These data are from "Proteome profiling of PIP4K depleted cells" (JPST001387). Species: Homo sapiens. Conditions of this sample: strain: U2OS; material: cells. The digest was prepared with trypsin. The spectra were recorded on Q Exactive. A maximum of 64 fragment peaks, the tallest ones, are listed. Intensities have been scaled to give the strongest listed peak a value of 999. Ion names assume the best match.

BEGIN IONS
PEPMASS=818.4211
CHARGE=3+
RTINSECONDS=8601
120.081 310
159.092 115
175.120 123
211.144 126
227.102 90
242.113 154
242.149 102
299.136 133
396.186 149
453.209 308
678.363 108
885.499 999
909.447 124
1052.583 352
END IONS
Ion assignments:
y1 175.120
LP internal 211.144
b3 242.113
b4 299.136
b5 396.186
b6 453.209
y8 885.499
Leading candidate: [+42.0106]-AAGGPGAGSAAPVSSTSSLPLAALNMR, tentative